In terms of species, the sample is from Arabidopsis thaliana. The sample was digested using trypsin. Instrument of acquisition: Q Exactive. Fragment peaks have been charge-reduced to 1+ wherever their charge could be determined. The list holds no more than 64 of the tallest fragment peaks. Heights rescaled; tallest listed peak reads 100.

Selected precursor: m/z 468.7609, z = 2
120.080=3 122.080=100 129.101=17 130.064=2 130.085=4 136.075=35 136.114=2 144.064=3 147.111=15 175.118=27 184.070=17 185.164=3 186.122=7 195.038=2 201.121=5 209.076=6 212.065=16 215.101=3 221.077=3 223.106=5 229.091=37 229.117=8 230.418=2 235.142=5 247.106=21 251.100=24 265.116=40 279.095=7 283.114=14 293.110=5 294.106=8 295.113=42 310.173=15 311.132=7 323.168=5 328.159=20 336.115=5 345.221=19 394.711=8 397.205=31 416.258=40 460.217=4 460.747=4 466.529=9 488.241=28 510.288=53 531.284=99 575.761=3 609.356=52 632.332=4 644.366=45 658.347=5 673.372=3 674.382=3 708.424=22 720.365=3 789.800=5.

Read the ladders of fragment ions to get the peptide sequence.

For the precursor at m/z 468.7609 in charge state 2+, the neutral mass is 935.507 Da.

y series, C-terminal residue first, counted from water plus a proton (19.018):
y1 147.111: +128.093 = K
y2 310.173: +163.062 = Y
y3 397.205: +87.032 = S
y4 510.288: +113.083 = L/I
y5 609.356: +99.068 = V
y6 708.424: +99.068 = V
Whole peptide (MH+) minus the last y ion: 228.09 = a mass that would fit M + P, or N + N

Here is the b series, read from the N-terminus and starting from a proton (1.007):
b2 229.091: +228.084 = a mass that would fit M + P, or N + N
b3 328.159: +99.068 = V

Sequence with mass gaps: {228.084}VVLSYK. Any L could be I.

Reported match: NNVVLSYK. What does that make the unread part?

NN weighs 228.086, for the gap of 228.084.
The peptide's calculated mass is 935.508 Da.

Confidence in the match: 99%
Ions assigned:
ion	m/z
y1-18	129.101
y1-17	130.085
imm. Y	136.075
y1	147.111
b2-17	212.065
b2	229.091
y2	310.173
b3-17	311.132
b3	328.159
y3	397.205
y4	510.288
y5	609.356
y6	708.424